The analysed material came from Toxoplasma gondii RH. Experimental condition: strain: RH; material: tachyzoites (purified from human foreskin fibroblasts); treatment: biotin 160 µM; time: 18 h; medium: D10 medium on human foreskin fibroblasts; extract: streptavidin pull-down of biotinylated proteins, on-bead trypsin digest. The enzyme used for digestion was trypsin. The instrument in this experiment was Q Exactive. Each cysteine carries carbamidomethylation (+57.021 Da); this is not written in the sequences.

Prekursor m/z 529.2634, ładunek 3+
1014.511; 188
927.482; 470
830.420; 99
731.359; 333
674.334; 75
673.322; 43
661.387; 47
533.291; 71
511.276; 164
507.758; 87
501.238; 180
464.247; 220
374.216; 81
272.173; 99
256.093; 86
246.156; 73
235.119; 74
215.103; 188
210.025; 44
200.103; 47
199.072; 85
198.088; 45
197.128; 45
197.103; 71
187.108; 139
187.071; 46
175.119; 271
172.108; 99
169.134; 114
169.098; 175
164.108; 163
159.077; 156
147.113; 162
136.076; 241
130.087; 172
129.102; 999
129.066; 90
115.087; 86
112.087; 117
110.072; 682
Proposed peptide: VDTGAQSPVGYHQAR (prob. 0.99)
Error: +2.5 ppm; Intensity explained: 60%; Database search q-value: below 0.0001; Source protein: Uncharacterized protein (TGRH88_069820, A0A7J6K3F2); Residues: 127-141; Organism: Toxoplasma gondii; Stretches of unproven order: V1-D2, T3-Q6
Fragment annotation: 110.072 imm. H; 112.087 imm. R-NH3; 129.066 int(GA); 136.076 imm. Y; 159.077 int(TG); 169.134 int(PV-CO); 172.108 int(AQ-CO); 175.119 y(1); 187.108 a(2); 197.128 int(PV); 200.103 int(AQ); 215.103 b(2); 246.156 y(2); 374.216 y(3); 464.247 y(8) 2+; 507.758 y(9) 2+; 511.276 y(4); 674.334 y(5); 731.359 y(6); 830.420 y(7); 927.482 y(8); 1014.511 y(9)